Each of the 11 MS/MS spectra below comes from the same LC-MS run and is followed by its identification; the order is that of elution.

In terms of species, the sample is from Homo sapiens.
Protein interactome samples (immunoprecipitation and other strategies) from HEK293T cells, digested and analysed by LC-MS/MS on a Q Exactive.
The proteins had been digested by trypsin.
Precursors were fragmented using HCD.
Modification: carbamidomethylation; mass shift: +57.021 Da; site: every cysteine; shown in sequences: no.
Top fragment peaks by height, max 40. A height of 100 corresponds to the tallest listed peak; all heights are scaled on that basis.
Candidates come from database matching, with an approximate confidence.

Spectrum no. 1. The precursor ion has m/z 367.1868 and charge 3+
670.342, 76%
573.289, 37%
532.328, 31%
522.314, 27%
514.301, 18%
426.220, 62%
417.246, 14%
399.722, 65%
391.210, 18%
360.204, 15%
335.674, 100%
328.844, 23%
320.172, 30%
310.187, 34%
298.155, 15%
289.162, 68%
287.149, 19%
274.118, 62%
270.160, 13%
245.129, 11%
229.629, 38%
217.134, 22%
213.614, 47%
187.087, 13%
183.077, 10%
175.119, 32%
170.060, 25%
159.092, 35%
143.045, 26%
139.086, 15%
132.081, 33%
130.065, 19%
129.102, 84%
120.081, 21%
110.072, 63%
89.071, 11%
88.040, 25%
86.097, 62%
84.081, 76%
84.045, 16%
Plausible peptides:
1. DWKPFHGGR | confident, 99%
Peak identities:
84.081 → Imm-K-NH3
88.040 → a1
110.072 → Imm-H
120.081 → Imm-F
159.092 → Imm-W
175.119 → y1
213.614 → y4++
217.134 → internal-PF-CO
245.129 → internal-PF
274.118 → a2
287.149 → y5++
289.162 → y3
328.844 → y8+++
335.674 → y6++
391.210 → y7-NH3++
399.722 → y7++
426.220 → y4
573.289 → y5
670.342 → y6

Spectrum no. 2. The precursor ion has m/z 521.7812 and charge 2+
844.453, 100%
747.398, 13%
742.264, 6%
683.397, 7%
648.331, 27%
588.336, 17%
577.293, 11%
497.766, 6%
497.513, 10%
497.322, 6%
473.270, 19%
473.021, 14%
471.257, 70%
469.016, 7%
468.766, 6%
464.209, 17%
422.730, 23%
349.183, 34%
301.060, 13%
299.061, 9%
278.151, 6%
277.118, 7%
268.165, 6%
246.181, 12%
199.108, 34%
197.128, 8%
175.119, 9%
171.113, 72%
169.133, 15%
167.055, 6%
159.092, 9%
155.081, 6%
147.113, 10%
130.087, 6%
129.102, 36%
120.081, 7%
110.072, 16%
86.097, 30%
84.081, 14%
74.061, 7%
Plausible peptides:
1. TPPVALN(deam)SSR | confident, 99%
Peak identities:
74.061 → a1
86.097 → Imm-L/I
169.133 → internal-PV-CO
171.113 → a2
175.119 → y1
197.128 → internal-PV
199.108 → b2
268.165 → a3
278.151 → b3-H2O
349.183 → y3
422.730 → y8++
464.209 → y4
471.257 → y9++
577.293 → y5
648.331 → y6
747.398 → y7
844.453 → y8

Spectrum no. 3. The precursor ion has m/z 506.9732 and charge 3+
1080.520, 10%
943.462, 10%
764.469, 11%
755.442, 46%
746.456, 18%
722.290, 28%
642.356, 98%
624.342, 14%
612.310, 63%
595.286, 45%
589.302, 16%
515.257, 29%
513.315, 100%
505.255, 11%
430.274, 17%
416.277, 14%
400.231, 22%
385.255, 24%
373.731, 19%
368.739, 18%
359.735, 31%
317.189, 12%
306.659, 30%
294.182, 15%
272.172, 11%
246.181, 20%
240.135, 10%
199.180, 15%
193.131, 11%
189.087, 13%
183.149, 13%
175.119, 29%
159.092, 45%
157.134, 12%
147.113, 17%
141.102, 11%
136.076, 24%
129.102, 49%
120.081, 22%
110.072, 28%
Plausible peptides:
1. EKKAPPLLEGAPLR | fairly confident, 90%
Peak identities:
175.119 → y1
193.131 → y3++
240.135 → b2-H2O
317.189 → b6-H2O++
373.731 → b7-H2O++
385.255 → y3
430.274 → b8-H2O++
513.315 → y5
624.342 → y6-H2O
642.356 → y6
746.456 → b7-H2O
755.442 → y7
764.469 → b7

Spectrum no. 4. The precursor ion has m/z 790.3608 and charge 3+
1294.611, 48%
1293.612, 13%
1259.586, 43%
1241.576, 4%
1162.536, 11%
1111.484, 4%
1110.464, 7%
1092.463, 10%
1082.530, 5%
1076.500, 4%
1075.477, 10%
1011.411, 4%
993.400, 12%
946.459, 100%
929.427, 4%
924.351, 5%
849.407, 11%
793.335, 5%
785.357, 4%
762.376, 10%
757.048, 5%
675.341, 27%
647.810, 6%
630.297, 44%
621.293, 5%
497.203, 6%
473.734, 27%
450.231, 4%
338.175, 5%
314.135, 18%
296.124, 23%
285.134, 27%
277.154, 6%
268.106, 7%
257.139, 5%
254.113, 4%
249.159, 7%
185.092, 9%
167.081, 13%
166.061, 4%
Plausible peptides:
1. YLAEDSNMSVPSEPSSPQSSTR | fairly confident, 90%
Peak identities:
167.081 → internal-PS-H2O
185.092 → internal-PS
249.159 → a2
277.154 → b2
296.124 → internal-PSE-H2O
314.135 → internal-PSE
338.175 → y6++
450.231 → y4
473.734 → y9++
621.293 → y12-H2O++
630.297 → y12++
675.341 → y6
762.376 → y7
793.335 → b7
849.407 → y8
929.427 → y9-NH3
946.459 → y9
993.400 → b9-H2O
1011.411 → b9
1092.463 → b10-H2O
1162.536 → y11
1241.576 → y12-H2O
1259.586 → y12

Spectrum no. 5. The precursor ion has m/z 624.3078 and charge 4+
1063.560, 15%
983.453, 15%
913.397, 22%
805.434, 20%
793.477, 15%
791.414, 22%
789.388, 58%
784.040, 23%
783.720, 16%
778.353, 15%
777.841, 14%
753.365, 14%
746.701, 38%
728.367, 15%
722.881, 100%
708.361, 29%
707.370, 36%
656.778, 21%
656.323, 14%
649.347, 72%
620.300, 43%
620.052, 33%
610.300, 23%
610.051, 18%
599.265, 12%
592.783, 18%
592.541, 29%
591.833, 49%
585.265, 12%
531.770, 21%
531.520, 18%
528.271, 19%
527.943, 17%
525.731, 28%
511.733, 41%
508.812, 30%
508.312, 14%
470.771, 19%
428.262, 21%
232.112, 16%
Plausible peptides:
1. GAQDRPQCHFDIEINREPVGR | confident, 99%
Peak identities:
428.262 → y4
470.771 → y8++
525.731 → b9++
527.943 → y13+++
591.833 → y10++
599.265 → b10++
610.051 → y20++++
610.300 → y20++++ 13C
620.052 → p-NH3++++
620.300 → p-NH3++++ 13C
649.347 → y11++
656.323 → y16+++
656.778 → b11++
708.361 → y17+++
722.881 → y12++
746.701 → y18+++
753.365 → b7
777.841 → b13++
789.388 → y19+++
791.414 → y13++
913.397 → b8

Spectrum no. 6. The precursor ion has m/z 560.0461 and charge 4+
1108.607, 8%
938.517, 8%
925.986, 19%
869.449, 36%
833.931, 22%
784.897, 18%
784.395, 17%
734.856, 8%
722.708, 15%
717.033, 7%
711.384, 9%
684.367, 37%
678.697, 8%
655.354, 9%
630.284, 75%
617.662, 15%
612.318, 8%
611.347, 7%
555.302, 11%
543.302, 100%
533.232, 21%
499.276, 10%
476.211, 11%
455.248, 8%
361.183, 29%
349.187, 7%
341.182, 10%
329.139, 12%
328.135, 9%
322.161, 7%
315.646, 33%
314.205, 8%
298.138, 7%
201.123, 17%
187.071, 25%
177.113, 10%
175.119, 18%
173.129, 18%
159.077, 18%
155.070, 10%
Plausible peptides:
1. ADSLLAVVKREPAEQPGDGER | confident, 99%
Peak identities:
159.077 → a2
173.129 → internal-SL-CO
175.119 → y1
187.071 → b2
201.123 → internal-SL
298.138 → internal-EPA
314.205 → internal-SLL
315.646 → y6++
361.183 → y3
476.211 → y4
533.232 → y5
617.662 → y17+++
630.284 → y6
655.354 → y18+++
684.367 → y19+++
722.708 → y20+++
734.856 → y13++
784.395 → y14++
784.897 → y14++ 13C
833.931 → y15++
869.449 → y16++
925.986 → y17++

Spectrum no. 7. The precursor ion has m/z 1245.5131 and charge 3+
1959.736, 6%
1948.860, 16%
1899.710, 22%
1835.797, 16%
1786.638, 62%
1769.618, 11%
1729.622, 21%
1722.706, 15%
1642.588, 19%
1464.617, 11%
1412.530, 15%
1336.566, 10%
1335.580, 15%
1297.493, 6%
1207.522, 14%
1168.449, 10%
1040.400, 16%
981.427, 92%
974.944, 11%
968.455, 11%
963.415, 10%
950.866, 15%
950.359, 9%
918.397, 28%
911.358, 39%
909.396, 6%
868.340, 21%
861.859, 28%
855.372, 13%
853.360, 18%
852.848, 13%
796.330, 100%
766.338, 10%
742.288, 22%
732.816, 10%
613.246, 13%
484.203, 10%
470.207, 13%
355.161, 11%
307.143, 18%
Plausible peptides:
1. GSAPHSESDLPEQEEEILGSDDDEQEDPNDYCK | confident, 99%
Peak identities:
307.143 → y2
355.161 → internal-PEQ
470.207 → y3
484.203 → internal-PEQE
613.246 → internal-PEQEE
732.816 → b14++
742.288 → internal-PEQEEE
796.330 → y6
852.848 → b16-H2O++
861.859 → b16++
868.340 → b9
909.396 → b17-H2O++
911.358 → y7
918.397 → b17++
950.359 → y16++
950.866 → y16++ 13C
963.415 → b10-H2O
974.944 → b18++
981.427 → b10
1040.400 → y8
1168.449 → y9
1207.522 → b12
1297.493 → y10
1335.580 → b13
1412.530 → y11
1464.617 → b14
1642.588 → y13
1722.706 → b16
1729.622 → y14
1769.618 → y15-NH3
1786.638 → y15
1835.797 → b17
1899.710 → y16
1948.860 → b18

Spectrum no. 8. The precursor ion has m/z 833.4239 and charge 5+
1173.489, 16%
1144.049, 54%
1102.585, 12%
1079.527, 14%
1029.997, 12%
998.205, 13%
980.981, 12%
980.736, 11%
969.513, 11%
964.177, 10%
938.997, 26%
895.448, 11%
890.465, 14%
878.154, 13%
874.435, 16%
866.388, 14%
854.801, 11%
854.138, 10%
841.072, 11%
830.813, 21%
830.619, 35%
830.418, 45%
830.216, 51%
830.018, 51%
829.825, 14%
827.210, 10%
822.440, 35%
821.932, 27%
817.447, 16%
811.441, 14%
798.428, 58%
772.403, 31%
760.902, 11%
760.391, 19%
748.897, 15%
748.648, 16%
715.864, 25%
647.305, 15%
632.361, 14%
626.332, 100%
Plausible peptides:
1. RKDADVEDEDTEEAKTLIVEPHVIPNRGPYPYNQPK | fairly confident, 90%
Peak identities:
626.332 → y16+++
715.864 → y12++
772.403 → y13++
811.441 → y21+++
821.932 → y14++
822.440 → y14++ 13C
830.018 → p-NH3^5
830.216 → p-NH3^5 13C
830.418 → p-NH3^5 13C2
830.619 → p-NH3^5 13C3
841.072 → b22+++
854.138 → y22+++
866.388 → b15++
890.465 → y15++
938.997 → y16++
1029.997 → b18++
1079.527 → b19++
1144.049 → b20++

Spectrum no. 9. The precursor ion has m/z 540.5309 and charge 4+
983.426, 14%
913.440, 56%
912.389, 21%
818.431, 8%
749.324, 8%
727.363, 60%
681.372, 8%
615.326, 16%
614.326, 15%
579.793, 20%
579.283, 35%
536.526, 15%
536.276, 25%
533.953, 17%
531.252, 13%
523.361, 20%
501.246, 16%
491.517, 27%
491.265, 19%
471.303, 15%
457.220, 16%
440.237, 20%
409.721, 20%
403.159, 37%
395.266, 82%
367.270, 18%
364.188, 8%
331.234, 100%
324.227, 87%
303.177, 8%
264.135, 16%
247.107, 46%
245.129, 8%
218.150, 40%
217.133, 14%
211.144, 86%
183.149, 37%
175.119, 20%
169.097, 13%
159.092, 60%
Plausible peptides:
1. QYQVLKQNPFWWTHQR | fairly confident, 90%
Peak identities:
159.092 → Imm-W
175.119 → y1
264.135 → a2
303.177 → y2
364.188 → y5++
403.159 → b3-NH3
440.237 → y3
457.220 → y6++
501.246 → b4-H2O
536.276 → p-NH3++++
536.526 → p-NH3++++ 13C
579.283 → y8++
614.326 → b5-H2O
727.363 → y5
913.440 → y6

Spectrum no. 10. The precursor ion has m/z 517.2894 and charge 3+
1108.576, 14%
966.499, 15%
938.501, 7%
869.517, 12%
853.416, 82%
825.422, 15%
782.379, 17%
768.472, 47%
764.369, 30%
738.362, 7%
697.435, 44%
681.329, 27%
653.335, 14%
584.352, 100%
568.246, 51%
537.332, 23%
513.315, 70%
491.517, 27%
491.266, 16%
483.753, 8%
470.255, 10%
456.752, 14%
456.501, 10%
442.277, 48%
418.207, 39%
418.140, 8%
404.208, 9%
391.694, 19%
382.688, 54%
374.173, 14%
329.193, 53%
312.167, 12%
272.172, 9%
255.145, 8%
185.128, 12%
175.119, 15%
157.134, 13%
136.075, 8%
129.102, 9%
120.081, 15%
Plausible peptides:
1. (pyro)-QRDANLTALAAIGPR | confident, 99%
Peak identities:
157.134 → internal-AL-CO
175.119 → y1
185.128 → internal-AL
255.145 → y2-NH3
272.172 → y2
312.167 → y3-NH3
329.193 → y3
382.688 → b7-H2O++
391.694 → b7++
418.207 → b8-H2O++
442.277 → y4
483.753 → b9++
513.315 → y5
568.246 → b5
584.352 → y6
653.335 → a6
681.329 → b6
697.435 → y7
764.369 → b7-H2O
768.472 → y8
782.379 → b7
825.422 → a8
853.416 → b8
869.517 → y9
938.501 → a9
966.499 → b9
1108.576 → b11

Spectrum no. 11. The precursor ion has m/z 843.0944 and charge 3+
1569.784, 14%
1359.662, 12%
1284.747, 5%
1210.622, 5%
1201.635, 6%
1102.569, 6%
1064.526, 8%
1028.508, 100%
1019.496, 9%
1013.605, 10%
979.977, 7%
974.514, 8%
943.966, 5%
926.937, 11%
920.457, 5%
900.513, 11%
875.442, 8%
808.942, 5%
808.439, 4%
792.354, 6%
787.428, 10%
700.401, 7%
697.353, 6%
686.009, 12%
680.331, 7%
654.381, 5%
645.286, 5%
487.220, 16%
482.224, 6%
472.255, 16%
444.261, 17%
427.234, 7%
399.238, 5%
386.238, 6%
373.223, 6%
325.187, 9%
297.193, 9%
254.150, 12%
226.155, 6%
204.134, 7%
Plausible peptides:
1. GPVFAPPYEPLPENVKFYYDGK | fairly confident, 90%
Peak identities:
204.134 → y2
226.155 → a3
254.150 → b3
444.261 → a5
472.255 → b5
482.224 → y4
487.220 → internal-PPYE
645.286 → y5
680.331 → y11++
697.353 → internal-PPYEPL
792.354 → y6
920.457 → y7
979.977 → y16++
1019.496 → y17-H2O++
1028.508 → y17++
1359.662 → y11
1569.784 → y13